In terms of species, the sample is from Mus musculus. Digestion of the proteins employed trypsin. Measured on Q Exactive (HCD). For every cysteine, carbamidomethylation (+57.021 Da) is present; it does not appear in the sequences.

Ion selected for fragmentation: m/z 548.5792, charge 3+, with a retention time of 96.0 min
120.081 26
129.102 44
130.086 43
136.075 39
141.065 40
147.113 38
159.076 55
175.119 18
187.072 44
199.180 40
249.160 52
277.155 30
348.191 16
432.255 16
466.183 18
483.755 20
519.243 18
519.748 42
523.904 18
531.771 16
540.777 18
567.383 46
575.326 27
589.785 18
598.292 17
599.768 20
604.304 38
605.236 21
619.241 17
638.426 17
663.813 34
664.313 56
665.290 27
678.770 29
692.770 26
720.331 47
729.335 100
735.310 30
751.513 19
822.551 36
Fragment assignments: 120.08 imm(F), 129.10 y1-H2O, 130.09 y1-NH3, 147.11 y1, 159.08 a2, 187.07 b2, 348.19 internal SLF, 589.79 y10-NH3^2, 598.29 y10^2, 619.24 b11^2, 663.81 y11^2, 692.77 b12^2, 720.33 y12-H2O^2, 729.34 y12^2
Candidate sequences: {"GEMMDLQHGSLFLK, carrying a calcium ion in place of two protons (+37.947 Da) at an undetermined site": 0.40}